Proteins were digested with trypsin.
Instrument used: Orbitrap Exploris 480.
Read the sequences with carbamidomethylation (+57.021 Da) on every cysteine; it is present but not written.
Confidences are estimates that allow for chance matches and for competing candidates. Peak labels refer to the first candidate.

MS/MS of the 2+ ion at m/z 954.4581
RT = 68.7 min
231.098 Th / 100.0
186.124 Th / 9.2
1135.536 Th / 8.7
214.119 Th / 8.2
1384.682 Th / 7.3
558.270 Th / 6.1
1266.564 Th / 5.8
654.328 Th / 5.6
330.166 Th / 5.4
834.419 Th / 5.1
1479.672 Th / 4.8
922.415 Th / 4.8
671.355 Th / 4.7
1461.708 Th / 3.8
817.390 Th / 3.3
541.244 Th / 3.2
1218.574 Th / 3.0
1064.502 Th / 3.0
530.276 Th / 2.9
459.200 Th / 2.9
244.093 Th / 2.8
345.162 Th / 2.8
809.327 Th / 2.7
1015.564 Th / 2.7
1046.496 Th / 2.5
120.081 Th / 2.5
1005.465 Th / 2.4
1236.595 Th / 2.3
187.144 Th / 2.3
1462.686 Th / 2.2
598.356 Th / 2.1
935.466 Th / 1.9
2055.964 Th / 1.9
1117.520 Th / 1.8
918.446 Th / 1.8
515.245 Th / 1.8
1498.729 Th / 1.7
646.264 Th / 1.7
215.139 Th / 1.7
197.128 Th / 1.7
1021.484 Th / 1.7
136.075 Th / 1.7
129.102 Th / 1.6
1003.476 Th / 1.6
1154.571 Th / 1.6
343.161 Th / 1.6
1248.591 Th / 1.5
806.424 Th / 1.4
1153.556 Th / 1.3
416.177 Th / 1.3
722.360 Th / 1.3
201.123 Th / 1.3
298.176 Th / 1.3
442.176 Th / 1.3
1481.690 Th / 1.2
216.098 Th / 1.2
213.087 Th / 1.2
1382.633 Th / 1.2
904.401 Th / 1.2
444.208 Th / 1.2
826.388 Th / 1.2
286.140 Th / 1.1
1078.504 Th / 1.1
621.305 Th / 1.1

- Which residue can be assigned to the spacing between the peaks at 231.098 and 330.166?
  Measured gap 99.068 versus residue mass 99.068: a match to valine (V).

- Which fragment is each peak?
  231.098  y2 +PD
330.166  y3 +V
214.119  b2 +NV
345.162  b3 +M
459.200  b5 +GG
558.270  b6 +V
671.355  b7 +L
834.419  b8 +Y
935.466  b9 +T
1064.502  b10 +E
1135.536  b11 +A
1236.595  b12 +T
1479.672  b14 +NE
213.087  y2-H2O
826.388  y8-H2O
442.176  b5-NH3
541.244  b6-NH3
654.328  b7-NH3
817.390  b8-NH3
918.446  b9-NH3
1046.496  b10-H2O
1218.574  b12-H2O
186.124  a2
530.276  a6
806.424  a8
197.128  internal-VP
216.098  internal-TN
244.093  internal-NE
343.161  internal-NEV
416.177  internal-EATN
444.208  internal-TNEV
136.075  immonium Y

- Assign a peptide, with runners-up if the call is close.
  NVMGGVLYTEATNEVVPD, 90%; NVMGGVLYTEATENVVPD, 5%
The peaks leave doubt about the order of one residue pair.

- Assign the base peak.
  The ion y2 accounts for m/z 231.098: the last 2 residues (PD), charge 1+.

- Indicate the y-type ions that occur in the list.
  y2 and y3.

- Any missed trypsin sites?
  Missed sites: 0.